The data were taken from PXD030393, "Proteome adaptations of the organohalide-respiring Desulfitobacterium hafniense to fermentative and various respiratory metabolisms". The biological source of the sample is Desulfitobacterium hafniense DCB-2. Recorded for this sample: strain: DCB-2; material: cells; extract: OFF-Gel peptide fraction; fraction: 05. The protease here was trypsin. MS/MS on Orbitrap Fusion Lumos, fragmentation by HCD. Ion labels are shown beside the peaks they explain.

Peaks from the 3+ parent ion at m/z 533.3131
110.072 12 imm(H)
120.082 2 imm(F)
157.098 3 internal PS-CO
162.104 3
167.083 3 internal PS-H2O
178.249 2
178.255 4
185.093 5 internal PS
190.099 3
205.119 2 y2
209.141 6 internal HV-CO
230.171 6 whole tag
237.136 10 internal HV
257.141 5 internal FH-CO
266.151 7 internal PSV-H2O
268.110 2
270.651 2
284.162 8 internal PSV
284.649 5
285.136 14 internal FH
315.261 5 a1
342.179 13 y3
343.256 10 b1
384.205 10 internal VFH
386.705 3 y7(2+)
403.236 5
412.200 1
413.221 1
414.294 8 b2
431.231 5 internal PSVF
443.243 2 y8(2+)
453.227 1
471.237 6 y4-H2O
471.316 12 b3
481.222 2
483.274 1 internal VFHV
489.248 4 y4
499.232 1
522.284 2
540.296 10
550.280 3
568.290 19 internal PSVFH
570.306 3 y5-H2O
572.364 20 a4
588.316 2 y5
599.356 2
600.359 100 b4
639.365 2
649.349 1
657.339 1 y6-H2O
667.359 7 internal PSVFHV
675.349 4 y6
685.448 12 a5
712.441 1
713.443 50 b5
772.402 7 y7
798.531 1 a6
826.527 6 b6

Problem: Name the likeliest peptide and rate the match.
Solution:
1. [TMT6plex]-IAGELLPSVFHVS | very strong, 99%

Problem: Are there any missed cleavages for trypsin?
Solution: No missed cleavages.

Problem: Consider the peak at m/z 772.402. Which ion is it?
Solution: The ion observed at m/z 772.402 is y7. It represents the last 7 residues (PSVFHVS), charge 1+.